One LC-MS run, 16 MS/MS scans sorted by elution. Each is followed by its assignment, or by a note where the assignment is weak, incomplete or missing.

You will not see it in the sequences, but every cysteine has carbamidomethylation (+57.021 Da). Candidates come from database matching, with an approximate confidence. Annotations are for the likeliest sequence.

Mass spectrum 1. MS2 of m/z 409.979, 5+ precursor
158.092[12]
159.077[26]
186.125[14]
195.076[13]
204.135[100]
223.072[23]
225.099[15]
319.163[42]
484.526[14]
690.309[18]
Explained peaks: a2 158.092, int. AS 159.077, y2-H2O 186.125, y2 204.135, int. SH 225.099, y3 319.163, y13++ 690.309
Best hit: NAADASHHASDANHQAEDGK
Certainty: 60%

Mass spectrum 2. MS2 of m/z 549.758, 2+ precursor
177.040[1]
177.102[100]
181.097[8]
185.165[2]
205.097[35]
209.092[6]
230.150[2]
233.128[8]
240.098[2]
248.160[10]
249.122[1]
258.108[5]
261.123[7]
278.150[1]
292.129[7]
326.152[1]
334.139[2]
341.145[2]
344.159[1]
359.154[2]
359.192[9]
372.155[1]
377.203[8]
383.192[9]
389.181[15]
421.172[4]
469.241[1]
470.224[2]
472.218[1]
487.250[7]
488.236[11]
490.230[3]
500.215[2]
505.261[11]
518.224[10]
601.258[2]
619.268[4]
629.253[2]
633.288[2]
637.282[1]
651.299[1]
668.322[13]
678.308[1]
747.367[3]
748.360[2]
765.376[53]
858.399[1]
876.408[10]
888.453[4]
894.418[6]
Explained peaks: a2 177.102, b2 205.097, y2-H2O 230.150, int. PY-CO 233.128, int. QE-H2O 240.098, y2 248.160, int. QE 258.108, int. PY 261.123, int. YQ 292.129, y5-NH3++ 326.152, b3 334.139, int. QET-H2O 341.145, int. QET 359.154, y3-H2O 359.192, y3 377.203, y6++ 383.192, int. PYQ 389.181, int. YQE 421.172, y4-H2O 487.250, y4-NH3 488.236, y4 505.261, int. EPYQ 518.224, int. PYQET 619.268, y5-NH3 651.299, y5 668.322, y6-H2O 747.367, y6 765.376, y7-H2O 876.408, y7 894.418
Best hit: GFEPYQETK
Certainty: 99%
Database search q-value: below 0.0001
Residues the ladder does not order: G1-F2, T8-K9

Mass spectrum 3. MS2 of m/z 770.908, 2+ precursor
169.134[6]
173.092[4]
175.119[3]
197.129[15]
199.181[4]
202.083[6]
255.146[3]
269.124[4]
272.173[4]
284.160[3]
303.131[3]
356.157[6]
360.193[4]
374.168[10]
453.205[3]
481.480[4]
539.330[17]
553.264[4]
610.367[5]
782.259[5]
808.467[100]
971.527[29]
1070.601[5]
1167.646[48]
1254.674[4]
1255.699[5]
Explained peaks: int. PV-CO 169.134, b2 173.092, y1 175.119, int. PV 197.129, int. NS 202.083, y2-NH3 255.146, b3-H2O 269.124, y2 272.173, int. SPV 284.160, int. TNS 303.131, b4-H2O 356.157, int. PVY 360.193, b4 374.168, b5-H2O 453.205, y5 539.330, b6-NH3 553.264, y6 610.367, y8 808.467, y9 971.527, y10 1070.601, y11 1167.646, y12 1254.674
Best hit: ATNSPVYPTAPVAPR
Certainty: 99%
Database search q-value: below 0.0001
Residues the ladder does not order: A1-T2, P8-T9, P11-A13

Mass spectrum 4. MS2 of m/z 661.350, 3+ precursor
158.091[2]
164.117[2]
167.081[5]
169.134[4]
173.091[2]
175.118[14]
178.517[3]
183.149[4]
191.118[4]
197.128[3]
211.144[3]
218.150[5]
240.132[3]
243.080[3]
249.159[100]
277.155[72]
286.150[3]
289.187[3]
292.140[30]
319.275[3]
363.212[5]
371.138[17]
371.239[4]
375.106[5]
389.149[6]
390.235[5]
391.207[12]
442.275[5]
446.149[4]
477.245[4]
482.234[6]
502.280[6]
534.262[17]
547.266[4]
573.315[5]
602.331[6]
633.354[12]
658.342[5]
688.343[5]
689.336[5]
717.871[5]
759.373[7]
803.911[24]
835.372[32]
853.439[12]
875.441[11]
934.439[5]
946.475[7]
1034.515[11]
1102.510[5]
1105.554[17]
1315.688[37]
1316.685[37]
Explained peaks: int. VP-CO 169.134, int. TA 173.091, int. PI-CO 183.149, int. VP 197.128, int. PI 211.144, y2 218.150, a2 249.159, b2 277.155, y3 289.187, int. PGH 292.140, y4 390.235, int. VPGH 391.207, int. PGHPI 502.280, int. PGHPIA 573.315, y7 633.354, y14++ 658.342, y15-H2O++ 717.871, y17++ 803.911, y18++ 853.439, y11 1034.515, y12 1105.554, y14 1315.688, y14 M+1 1316.685
Best hit: YLVPGHPIAGSEQSGVTAAK
Certainty: 90%
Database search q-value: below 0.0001
Residues the ladder does not order: Y1-L2, P4-H6, P7-I8, G10-Q13, S14-V16, A19-K20

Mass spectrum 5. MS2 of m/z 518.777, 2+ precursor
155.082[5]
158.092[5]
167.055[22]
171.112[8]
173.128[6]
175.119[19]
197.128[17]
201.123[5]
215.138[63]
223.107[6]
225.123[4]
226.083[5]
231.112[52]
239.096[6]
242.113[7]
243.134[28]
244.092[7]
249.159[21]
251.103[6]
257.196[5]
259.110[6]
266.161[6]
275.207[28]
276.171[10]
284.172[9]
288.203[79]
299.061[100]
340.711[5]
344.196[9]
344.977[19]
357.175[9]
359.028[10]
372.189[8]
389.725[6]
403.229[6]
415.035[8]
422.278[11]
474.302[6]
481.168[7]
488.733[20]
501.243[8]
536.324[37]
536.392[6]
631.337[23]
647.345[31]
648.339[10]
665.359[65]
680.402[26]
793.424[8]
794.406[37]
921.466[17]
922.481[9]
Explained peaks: a2 231.112, y2-H2O 257.196, b2 259.110, y2 275.207, a3 344.196, int. IEN 357.175, b3 372.189, y6++ 389.725, y3 422.278, b4 501.243, y4 536.324, y5-H2O 647.345, y5-NH3 648.339, y5 665.359
Best hit: [-17.0265]-QFIENFKK
Certainty: 99%
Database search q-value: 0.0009
Residues the ladder does not order: Q1-F2

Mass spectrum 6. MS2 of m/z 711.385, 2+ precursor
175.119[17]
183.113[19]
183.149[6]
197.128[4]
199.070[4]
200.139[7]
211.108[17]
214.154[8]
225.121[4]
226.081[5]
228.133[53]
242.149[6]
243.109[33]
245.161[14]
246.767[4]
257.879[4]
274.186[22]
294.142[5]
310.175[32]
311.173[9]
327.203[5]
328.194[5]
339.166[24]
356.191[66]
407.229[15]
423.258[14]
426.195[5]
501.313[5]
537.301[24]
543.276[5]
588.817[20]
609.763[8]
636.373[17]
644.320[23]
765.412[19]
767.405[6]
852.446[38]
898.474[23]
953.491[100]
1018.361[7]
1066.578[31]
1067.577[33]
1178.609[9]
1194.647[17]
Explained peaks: a2 200.139, b2-NH3 211.108, int. QL-CO 214.154, b2 228.133, int. QL 242.149, int. NQ 243.109, y2 310.175, int. VNL 327.203, a3 328.194, b3-NH3 339.166, b3 356.191, y3 423.258, y4 537.301, y10-H2O++ 588.817, y5 636.373, y6 765.412, y7 852.446, y8 953.491, y9 1066.578, y9 M+1 1067.577
Best hit: LNQLTSEVNLYK
Certainty: 99%
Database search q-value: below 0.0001
Residues the ladder does not order: L1-N2, Y11-K12

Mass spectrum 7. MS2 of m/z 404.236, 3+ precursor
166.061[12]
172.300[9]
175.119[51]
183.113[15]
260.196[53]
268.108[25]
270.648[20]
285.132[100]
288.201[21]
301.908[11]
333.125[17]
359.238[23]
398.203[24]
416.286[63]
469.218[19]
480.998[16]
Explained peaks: y2 260.196, b2 285.132, int. PSVN 398.203, y4 416.286, b4 469.218
Best hit: FHPSVNLGVLK
Certainty: 90%
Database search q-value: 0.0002
Residues the ladder does not order: F1-H2, P3-S4, V5-L7, G8-V9, L10-K11

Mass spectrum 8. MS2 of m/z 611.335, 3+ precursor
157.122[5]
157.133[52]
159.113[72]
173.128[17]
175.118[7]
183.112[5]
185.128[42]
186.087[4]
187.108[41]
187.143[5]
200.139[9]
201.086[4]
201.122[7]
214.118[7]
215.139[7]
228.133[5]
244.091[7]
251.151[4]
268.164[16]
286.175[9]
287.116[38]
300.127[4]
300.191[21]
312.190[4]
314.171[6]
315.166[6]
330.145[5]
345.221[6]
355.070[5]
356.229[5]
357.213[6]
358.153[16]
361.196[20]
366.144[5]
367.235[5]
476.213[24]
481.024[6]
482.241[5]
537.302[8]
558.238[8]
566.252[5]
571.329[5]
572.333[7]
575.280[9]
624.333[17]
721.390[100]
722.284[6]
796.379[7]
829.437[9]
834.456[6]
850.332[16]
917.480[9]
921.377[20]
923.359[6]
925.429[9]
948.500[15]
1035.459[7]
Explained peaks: a2 157.133, b2 185.128, b3-H2O 268.164, b3 286.175, int. NGQ 300.127, int. TVN 315.166, y3-H2O 356.229, y3-NH3 357.213, y6++ 361.196, b4-H2O 367.235, int. PSYQ 476.213, y4 537.302, int. PSYQV 575.280, y5 624.333, y6 721.390, y7 834.456, y8 948.500
Best hit: AITVNGQTVNIPSYQVK
Certainty: 90%
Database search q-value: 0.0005
Residues the ladder does not order: A1-I2, V4-V9, Y14-K17

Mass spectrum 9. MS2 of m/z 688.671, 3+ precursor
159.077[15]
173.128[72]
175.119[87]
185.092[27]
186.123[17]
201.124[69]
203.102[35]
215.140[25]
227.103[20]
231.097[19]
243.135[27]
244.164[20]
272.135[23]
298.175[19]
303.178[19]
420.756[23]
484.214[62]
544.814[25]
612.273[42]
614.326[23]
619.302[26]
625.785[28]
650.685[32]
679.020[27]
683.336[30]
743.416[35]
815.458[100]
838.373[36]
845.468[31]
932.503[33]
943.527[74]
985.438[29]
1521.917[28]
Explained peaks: a2 173.128, y1 175.119, b2 201.124, y3 303.178, y7 743.416, y9 943.527
Best hit: SLSSGDDGPAYASLAQQIGAR
Certainty: 90%
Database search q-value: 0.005
Residues the ladder does not order: S1-L2, S3-A12, S13-L14, A15-I18, G19-A20

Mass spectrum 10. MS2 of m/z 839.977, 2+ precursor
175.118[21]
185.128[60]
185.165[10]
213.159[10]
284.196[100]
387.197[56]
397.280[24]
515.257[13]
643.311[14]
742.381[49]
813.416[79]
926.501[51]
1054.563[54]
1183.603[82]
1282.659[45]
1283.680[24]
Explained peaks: y1 175.118, b2 185.128, int. VL-CO 185.165, int. VL 213.159, b3 284.196, y3 387.197, b4 397.280, y4 515.257, y5 643.311, y6 742.381, y7 813.416, y8 926.501, y9 1054.563, y10 1183.603, y11 1282.659
Best hit: LAVLVEQLAVQQPDR
Certainty: 99%
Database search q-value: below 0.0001
Residues the ladder does not order: L1-A2, P13-D14

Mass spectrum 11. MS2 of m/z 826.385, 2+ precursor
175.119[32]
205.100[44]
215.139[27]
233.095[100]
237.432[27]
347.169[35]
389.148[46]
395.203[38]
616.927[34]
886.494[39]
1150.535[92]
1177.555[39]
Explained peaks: y1 175.119, b3 389.148, y3 395.203, y10 1150.535
Best hit: CDLIDDSPLLDGYR
Certainty: 90%
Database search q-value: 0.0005
Residues the ladder does not order: C1-L3, D5-D11, G12-Y13

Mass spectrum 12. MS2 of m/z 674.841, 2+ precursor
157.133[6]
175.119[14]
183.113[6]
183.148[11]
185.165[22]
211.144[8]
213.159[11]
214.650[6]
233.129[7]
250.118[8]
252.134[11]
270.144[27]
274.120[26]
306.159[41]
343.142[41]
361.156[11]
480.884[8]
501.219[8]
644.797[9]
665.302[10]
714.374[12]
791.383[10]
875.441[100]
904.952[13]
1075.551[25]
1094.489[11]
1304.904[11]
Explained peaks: y1 175.119, int. IP-CO 183.148, int. IP 211.144, b2 274.120, y2 306.159, b3-H2O 343.142, b3 361.156, y5 665.302, y7 875.441, y9 1075.551
Best hit: LCSIPLFPDMR
Certainty: 99%
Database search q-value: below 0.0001
Residues the ladder does not order: L1-C2, P5-L6, F7-D9

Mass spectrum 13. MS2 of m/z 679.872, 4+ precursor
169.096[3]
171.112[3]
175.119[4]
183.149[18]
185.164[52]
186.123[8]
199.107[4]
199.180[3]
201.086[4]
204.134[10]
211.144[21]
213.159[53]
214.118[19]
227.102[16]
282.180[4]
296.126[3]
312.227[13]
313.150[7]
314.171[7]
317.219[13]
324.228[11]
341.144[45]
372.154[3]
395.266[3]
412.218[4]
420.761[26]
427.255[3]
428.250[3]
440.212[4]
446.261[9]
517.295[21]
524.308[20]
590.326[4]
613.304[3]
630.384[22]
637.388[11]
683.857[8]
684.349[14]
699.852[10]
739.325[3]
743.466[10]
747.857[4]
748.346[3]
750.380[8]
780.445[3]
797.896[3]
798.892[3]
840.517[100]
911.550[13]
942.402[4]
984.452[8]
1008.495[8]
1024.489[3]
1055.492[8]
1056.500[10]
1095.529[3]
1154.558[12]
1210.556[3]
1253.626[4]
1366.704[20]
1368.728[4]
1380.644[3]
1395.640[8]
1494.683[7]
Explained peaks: int. AP 169.096, int. VA 171.112, int. LP-CO 183.149, a2 185.164, y2-H2O 186.123, int. PE-CO 199.107, int. AE 201.086, y2 204.134, int. LP 211.144, b2 213.159, int. NV 214.118, int. PE 227.102, int. APL 282.180, b3 312.227, int. IAE 314.171, y3 317.219, int. PLI 324.228, int. PEN 341.144, int. APLI 395.266, y8++ 420.761, int. LIAE 427.255, y4-H2O 428.250, int. PENV 440.212, y4 446.261, y5 517.295, int. PLIAE 524.308, y6 630.384, int. PLIAEL 637.388, b13++ 683.857, y7 743.466, y8 840.517, y9 911.550, b12 1253.626, b13 1366.704
Best hit: VLVADNAAYAHQLPENVAPLIAELGK
Certainty: 90%
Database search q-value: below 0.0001
Residues the ladder does not order: V1-L2, A4-Q12, P14-V17, G25-K26

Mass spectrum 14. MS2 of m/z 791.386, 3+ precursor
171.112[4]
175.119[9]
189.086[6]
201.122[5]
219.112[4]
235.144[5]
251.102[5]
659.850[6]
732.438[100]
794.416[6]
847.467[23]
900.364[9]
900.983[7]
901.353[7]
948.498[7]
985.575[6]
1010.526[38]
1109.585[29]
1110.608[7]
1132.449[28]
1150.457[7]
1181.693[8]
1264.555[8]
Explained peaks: y1 175.119, int. SI 201.122, int. YS 251.102, y6 732.438, y7 847.467, b8 900.364, y8 1010.526, y9 1109.585, b10-H2O 1132.449, b10 1150.457
Best hit: HSFPQGMDYSIVYDPTIFVR
Certainty: 90%
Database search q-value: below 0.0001
Residues the ladder does not order: H1-D8, Y9-S10, P15-V19

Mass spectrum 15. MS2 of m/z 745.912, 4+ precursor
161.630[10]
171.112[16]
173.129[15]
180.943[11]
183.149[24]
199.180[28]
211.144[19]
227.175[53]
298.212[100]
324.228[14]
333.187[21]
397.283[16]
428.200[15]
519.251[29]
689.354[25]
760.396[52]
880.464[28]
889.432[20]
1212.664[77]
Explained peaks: int. AV 171.112, int. IP-CO 183.149, a2 199.180, int. IP 211.144, b2 227.175, b3 298.212, int. LIP 324.228, y3 333.187, b4 397.283, y5 519.251, y7 689.354, y8 760.396, y9 889.432, y12 1212.664
Best hit: LIAVPGCYPTATQLGLIPLLEAGLADASR
Certainty: 90%
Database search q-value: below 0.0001
Residues the ladder does not order: P5-I17, P18-L20, G23-L24, A25-D26, A27-R29

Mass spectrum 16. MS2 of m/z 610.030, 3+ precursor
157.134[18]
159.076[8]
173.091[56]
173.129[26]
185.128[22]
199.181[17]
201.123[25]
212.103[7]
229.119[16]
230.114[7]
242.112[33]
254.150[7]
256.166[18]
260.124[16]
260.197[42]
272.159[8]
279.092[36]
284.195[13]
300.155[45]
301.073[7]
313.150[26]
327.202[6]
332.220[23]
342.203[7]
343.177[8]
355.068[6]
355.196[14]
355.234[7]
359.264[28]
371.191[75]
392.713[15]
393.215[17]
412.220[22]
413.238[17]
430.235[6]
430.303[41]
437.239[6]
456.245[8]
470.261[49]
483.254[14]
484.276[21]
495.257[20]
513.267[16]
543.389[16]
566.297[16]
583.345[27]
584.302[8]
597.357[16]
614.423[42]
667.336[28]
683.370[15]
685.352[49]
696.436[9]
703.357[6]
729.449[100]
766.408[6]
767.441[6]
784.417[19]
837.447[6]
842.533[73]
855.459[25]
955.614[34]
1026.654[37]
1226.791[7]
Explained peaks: int. AL-CO 157.134, int. AS 159.076, b2 173.091, int. SI-CO 173.129, int. AL 185.128, int. SI 201.123, int. TGA-H2O 212.103, int. ID 229.119, int. TGA 230.114, b3-H2O 242.112, int. ASI-H2O 254.150, int. ALA 256.166, b3 260.124, y2 260.197, int. ASI 272.159, int. VAL 284.195, int. IDA 300.155, int. LID 342.203, b4-H2O 355.196, int. ALAV 355.234, y3 359.264, int. DALA 371.191, int. ALID 413.238, y4 430.303, b5-H2O 456.245, b6-H2O 513.267, y5 543.389, b7-H2O 584.302, y6 614.423, b8-H2O 685.352, b8 703.357, y7 729.449, b9-H2O 784.417, y8 842.533, b10-H2O 855.459, y9 955.614, y10 1026.654
Best hit: TASITGATVALIDALAVLK
Certainty: 99%
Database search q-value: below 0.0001
Residues the ladder does not order: T1-A2, I4-T8, L18-K19

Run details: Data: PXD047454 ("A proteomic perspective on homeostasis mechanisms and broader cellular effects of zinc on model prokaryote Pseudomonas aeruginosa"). The analysed material came from Pseudomonas aeruginosa PAO1. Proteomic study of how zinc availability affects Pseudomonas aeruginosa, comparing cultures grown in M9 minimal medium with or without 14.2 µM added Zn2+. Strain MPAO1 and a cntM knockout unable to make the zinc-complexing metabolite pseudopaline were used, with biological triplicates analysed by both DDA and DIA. Cell pellets lysed in HEPES/SDS, benzonase, DTT/iodoacetamide, magnetic bead (SP3-like) clean-up, trypsin digestion; C18 nanoLC 240-min gradient on Q Exactive, DDA top10 and DIA 24 m/z windows. Conditions of this sample: material: cells; medium: M9 minimal medium; time: 16 h (mid-log phase). For digestion, trypsin was used. The instrument used was Q Exactive.